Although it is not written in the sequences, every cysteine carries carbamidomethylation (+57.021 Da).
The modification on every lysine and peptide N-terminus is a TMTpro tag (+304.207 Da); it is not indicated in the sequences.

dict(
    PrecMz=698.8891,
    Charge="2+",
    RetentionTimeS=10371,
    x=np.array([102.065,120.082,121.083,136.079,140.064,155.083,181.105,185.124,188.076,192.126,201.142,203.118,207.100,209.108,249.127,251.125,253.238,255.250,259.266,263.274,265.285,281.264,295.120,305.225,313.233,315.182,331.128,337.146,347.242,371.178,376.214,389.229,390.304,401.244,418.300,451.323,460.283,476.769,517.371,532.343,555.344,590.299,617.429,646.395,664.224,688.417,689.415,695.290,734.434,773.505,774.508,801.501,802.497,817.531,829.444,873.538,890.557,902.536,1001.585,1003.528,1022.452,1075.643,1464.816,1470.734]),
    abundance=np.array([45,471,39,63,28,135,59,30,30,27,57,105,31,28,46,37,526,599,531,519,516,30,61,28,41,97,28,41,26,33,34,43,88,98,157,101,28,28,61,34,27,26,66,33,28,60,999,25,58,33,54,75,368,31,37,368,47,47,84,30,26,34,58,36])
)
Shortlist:
1. IVGDLAQFMV (confidence 0.90)
PTMs: only the fixed ones | Calculated mass: 1395.7757 Da | Backbone bonds with an ion: 7 of 9 | From protein: Pyruvate carboxylase (Pc, A0A8C2LM04) | Protein's organism: Cricetulus griseus | Measured neutral mass: 1395.764 Da | Cleavage: one end was not made by the enzyme
Ions assigned: imm(F) (120.08), y2 (249.13), a1 (390.30), b1 (418.30), b2 (517.37), b4 (689.42), a5 (774.51), b5 (802.50), b6 (873.54), b7 (1001.59)

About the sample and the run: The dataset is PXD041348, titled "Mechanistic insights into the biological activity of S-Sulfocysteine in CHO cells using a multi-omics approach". Source species: Cricetulus griseus. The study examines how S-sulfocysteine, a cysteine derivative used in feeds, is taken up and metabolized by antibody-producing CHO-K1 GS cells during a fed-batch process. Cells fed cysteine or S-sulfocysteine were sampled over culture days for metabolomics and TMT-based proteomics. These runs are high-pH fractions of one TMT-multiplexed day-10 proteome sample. Digested with trypsin. Analysis was carried out on timsTOF Pro.